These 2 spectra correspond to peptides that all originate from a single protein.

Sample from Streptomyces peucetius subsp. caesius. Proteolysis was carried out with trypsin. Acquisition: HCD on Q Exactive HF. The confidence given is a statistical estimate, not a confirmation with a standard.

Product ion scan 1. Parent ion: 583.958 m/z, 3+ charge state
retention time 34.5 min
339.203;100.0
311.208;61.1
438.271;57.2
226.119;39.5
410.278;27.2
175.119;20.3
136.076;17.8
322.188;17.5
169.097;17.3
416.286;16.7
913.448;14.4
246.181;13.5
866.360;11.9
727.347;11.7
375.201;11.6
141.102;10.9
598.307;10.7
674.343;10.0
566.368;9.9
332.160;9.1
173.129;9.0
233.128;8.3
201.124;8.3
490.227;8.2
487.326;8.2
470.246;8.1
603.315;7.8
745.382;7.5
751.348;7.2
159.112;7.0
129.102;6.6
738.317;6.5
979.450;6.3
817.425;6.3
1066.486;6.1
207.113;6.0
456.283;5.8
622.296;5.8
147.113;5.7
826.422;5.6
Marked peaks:
m/z 136.076: imm(Y)
m/z 141.102: a2
m/z 169.097: b2
m/z 175.119: y1
m/z 207.113: y3(2+)
m/z 332.160: b3
m/z 470.246: y4
m/z 598.307: y5
m/z 674.343: y12(2+)
m/z 727.347: y6
m/z 826.422: y7
m/z 913.448: y8
Rank 1: APYAYGTLSVEQGTHR (firm, 99%)

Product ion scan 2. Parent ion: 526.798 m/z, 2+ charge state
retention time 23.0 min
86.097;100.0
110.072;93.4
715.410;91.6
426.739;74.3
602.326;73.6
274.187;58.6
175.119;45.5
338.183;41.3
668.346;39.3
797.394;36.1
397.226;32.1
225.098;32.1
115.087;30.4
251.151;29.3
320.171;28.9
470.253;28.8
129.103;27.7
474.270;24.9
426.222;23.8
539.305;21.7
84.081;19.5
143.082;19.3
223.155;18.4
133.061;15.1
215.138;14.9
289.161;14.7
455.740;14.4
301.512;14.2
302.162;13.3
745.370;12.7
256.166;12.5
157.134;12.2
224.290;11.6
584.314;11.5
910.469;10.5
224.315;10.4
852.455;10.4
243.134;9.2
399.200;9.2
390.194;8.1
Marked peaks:
m/z 86.097: imm(L/I)
m/z 110.072: imm(H)
m/z 175.119: y1
m/z 223.155: int HL-28
m/z 225.098: int SH
m/z 251.151: int HL
m/z 274.187: y2
m/z 320.171: b3-18
m/z 338.183: b3
m/z 426.739: y7(2+)
m/z 470.253: y8(2+)
m/z 474.270: y4
m/z 584.314: y5-18
m/z 602.326: y5
m/z 715.410: y6
Rank 1: LSHLQAEVR (firm, 99%)

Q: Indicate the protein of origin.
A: Peptide chain release factor 2 (prfB, A0ABY6I5Y6).

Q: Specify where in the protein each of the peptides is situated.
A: LSHLQAEVR (59-67), APYAYGTLSVEQGTHR (184-199).

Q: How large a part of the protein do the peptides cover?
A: 25 of 368 residues covered (7%).